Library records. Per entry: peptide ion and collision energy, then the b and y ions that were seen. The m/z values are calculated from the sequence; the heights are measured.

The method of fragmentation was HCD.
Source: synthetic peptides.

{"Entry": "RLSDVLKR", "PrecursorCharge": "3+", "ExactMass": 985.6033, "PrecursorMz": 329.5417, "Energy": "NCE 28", "peaks": [
  {"peak_mz": 175.119, "intensity": 21, "label": "y1"},
  {"peak_mz": 208.653, "intensity": 6, "label": "y3++"},
  {"peak_mz": 258.187, "intensity": 13, "label": "y4++"},
  {"peak_mz": 270.192, "intensity": 6, "label": "b2"},
  {"peak_mz": 303.214, "intensity": 44, "label": "y2"},
  {"peak_mz": 357.224, "intensity": 7, "label": "b3"},
  {"peak_mz": 415.758, "intensity": 2, "label": "y7++"},
  {"peak_mz": 416.298, "intensity": 54, "label": "y3"},
  {"peak_mz": 472.251, "intensity": 100, "label": "b4"},
  {"peak_mz": 515.366, "intensity": 5, "label": "y4"},
  {"peak_mz": 571.320, "intensity": 21, "label": "b5"},
  {"peak_mz": 684.404, "intensity": 2, "label": "b6"},
  {"peak_mz": 717.425, "intensity": 2, "label": "y6"}
]}

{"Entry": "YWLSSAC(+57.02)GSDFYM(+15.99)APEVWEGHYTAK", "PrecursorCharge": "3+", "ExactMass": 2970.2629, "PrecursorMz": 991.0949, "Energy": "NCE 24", "peaks": [
  {"peak_mz": 147.113, "intensity": 1, "label": "y1"},
  {"peak_mz": 218.150, "intensity": 2, "label": "y2"},
  {"peak_mz": 319.198, "intensity": 5, "label": "y3"},
  {"peak_mz": 350.150, "intensity": 100, "label": "b2"},
  {"peak_mz": 463.234, "intensity": 20, "label": "b3"},
  {"peak_mz": 482.261, "intensity": 4, "label": "y4"},
  {"peak_mz": 496.235, "intensity": 2, "label": "y8++"},
  {"peak_mz": 545.769, "intensity": 3, "label": "y9++"},
  {"peak_mz": 550.266, "intensity": 8, "label": "b4"},
  {"peak_mz": 637.298, "intensity": 3, "label": "b5"},
  {"peak_mz": 658.817, "intensity": 21, "label": "y11++"},
  {"peak_mz": 676.341, "intensity": 7, "label": "y6"},
  {"peak_mz": 694.336, "intensity": 7, "label": "y12++"},
  {"peak_mz": 708.335, "intensity": 4, "label": "b6"},
  {"peak_mz": 767.853, "intensity": 4, "label": "y13++"},
  {"peak_mz": 805.384, "intensity": 7, "label": "y7"},
  {"peak_mz": 849.385, "intensity": 4, "label": "y14++"},
  {"peak_mz": 868.366, "intensity": 2, "label": "b7"},
  {"peak_mz": 922.919, "intensity": 2, "label": "y15++"},
  {"peak_mz": 980.433, "intensity": 4, "label": "y16++"},
  {"peak_mz": 1023.949, "intensity": 3, "label": "y17++"},
  {"peak_mz": 1052.459, "intensity": 15, "label": "y18++"},
  {"peak_mz": 1090.532, "intensity": 5, "label": "y9"},
  {"peak_mz": 1127.446, "intensity": 3, "label": "b10"},
  {"peak_mz": 1132.475, "intensity": 18, "label": "y19++"},
  {"peak_mz": 1167.993, "intensity": 13, "label": "y20++"},
  {"peak_mz": 1211.509, "intensity": 17, "label": "y21++"},
  {"peak_mz": 1219.574, "intensity": 3, "label": "y10"},
  {"peak_mz": 1255.025, "intensity": 42, "label": "y22++"},
  {"peak_mz": 1274.515, "intensity": 4, "label": "b11"},
  {"peak_mz": 1311.567, "intensity": 31, "label": "y23++"},
  {"peak_mz": 1316.627, "intensity": 28, "label": "y11"},
  {"peak_mz": 1387.664, "intensity": 10, "label": "y12"},
  {"peak_mz": 1534.699, "intensity": 3, "label": "y13"},
  {"peak_mz": 1655.651, "intensity": 3, "label": "b14"},
  {"peak_mz": 1697.763, "intensity": 1, "label": "y14"},
  {"peak_mz": 1844.831, "intensity": 2, "label": "y15"}
]}

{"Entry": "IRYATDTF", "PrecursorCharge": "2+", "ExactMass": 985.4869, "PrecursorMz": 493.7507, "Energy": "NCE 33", "peaks": [
  {"peak_mz": 166.086, "intensity": 75, "label": "y1"},
  {"peak_mz": 267.134, "intensity": 15, "label": "y2"},
  {"peak_mz": 270.192, "intensity": 8, "label": "b2"},
  {"peak_mz": 411.211, "intensity": 4, "label": "b7++"},
  {"peak_mz": 504.293, "intensity": 13, "label": "b4"},
  {"peak_mz": 605.341, "intensity": 16, "label": "b5"},
  {"peak_mz": 720.367, "intensity": 100, "label": "b6"},
  {"peak_mz": 821.415, "intensity": 26, "label": "b7"},
  {"peak_mz": 873.410, "intensity": 2, "label": "y7"}
]}

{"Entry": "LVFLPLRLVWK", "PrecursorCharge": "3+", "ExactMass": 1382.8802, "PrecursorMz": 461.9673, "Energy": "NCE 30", "peaks": [
  {"peak_mz": 147.113, "intensity": 11, "label": "y1"},
  {"peak_mz": 213.160, "intensity": 19, "label": "b2"},
  {"peak_mz": 333.192, "intensity": 13, "label": "y2"},
  {"peak_mz": 360.228, "intensity": 3, "label": "b3"},
  {"peak_mz": 456.295, "intensity": 100, "label": "y7++"},
  {"peak_mz": 512.837, "intensity": 21, "label": "y8++"},
  {"peak_mz": 586.371, "intensity": 49, "label": "y9++"},
  {"peak_mz": 635.905, "intensity": 15, "label": "y10++"},
  {"peak_mz": 701.446, "intensity": 2, "label": "y5"},
  {"peak_mz": 814.530, "intensity": 3, "label": "y6"},
  {"peak_mz": 839.550, "intensity": 11, "label": "b7"},
  {"peak_mz": 911.583, "intensity": 83, "label": "y7"},
  {"peak_mz": 1024.667, "intensity": 4, "label": "y8"}
]}

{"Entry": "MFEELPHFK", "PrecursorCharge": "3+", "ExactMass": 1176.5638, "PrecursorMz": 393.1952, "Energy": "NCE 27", "peaks": [
  {"peak_mz": 147.113, "intensity": 22, "label": "y1"},
  {"peak_mz": 264.650, "intensity": 15, "label": "y4++"},
  {"peak_mz": 279.116, "intensity": 9, "label": "b2"},
  {"peak_mz": 294.181, "intensity": 25, "label": "y2"},
  {"peak_mz": 321.192, "intensity": 5, "label": "y5++"},
  {"peak_mz": 385.713, "intensity": 1, "label": "y6++"},
  {"peak_mz": 408.159, "intensity": 4, "label": "b3"},
  {"peak_mz": 431.240, "intensity": 26, "label": "y3"},
  {"peak_mz": 450.235, "intensity": 2, "label": "y7++"},
  {"peak_mz": 523.769, "intensity": 9, "label": "y8++"},
  {"peak_mz": 528.293, "intensity": 100, "label": "y4"},
  {"peak_mz": 537.201, "intensity": 2, "label": "b4"},
  {"peak_mz": 641.377, "intensity": 20, "label": "y5"},
  {"peak_mz": 770.420, "intensity": 42, "label": "y6"},
  {"peak_mz": 899.462, "intensity": 19, "label": "y7"}
]}

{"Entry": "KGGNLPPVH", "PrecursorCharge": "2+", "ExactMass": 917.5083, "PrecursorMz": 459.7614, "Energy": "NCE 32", "peaks": [
  {"peak_mz": 156.077, "intensity": 100, "label": "y1"},
  {"peak_mz": 255.145, "intensity": 7, "label": "y2"},
  {"peak_mz": 284.166, "intensity": 8, "label": "b6++"},
  {"peak_mz": 352.198, "intensity": 9, "label": "y3"},
  {"peak_mz": 357.188, "intensity": 2, "label": "b4"},
  {"peak_mz": 449.251, "intensity": 46, "label": "y4"},
  {"peak_mz": 470.272, "intensity": 26, "label": "b5"},
  {"peak_mz": 567.325, "intensity": 7, "label": "b6"},
  {"peak_mz": 733.399, "intensity": 3, "label": "y7"},
  {"peak_mz": 763.446, "intensity": 25, "label": "b8"},
  {"peak_mz": 790.421, "intensity": 10, "label": "y8"}
]}

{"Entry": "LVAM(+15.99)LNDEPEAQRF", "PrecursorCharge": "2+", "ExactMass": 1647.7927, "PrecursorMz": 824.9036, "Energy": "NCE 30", "peaks": [
  {"peak_mz": 213.160, "intensity": 24, "label": "b2"},
  {"peak_mz": 284.197, "intensity": 25, "label": "b3"},
  {"peak_mz": 322.187, "intensity": 14, "label": "y2"},
  {"peak_mz": 431.232, "intensity": 21, "label": "b4"},
  {"peak_mz": 450.246, "intensity": 8, "label": "y3"},
  {"peak_mz": 521.283, "intensity": 13, "label": "y4"},
  {"peak_mz": 544.316, "intensity": 4, "label": "b5"},
  {"peak_mz": 683.309, "intensity": 6, "label": "y11++"},
  {"peak_mz": 718.827, "intensity": 5, "label": "y12++"},
  {"peak_mz": 747.378, "intensity": 100, "label": "y6"},
  {"peak_mz": 876.421, "intensity": 35, "label": "y7"},
  {"peak_mz": 991.448, "intensity": 30, "label": "y8"},
  {"peak_mz": 1105.491, "intensity": 55, "label": "y9"},
  {"peak_mz": 1218.575, "intensity": 48, "label": "y10"},
  {"peak_mz": 1365.610, "intensity": 4, "label": "y11"},
  {"peak_mz": 1436.647, "intensity": 11, "label": "y12"}
]}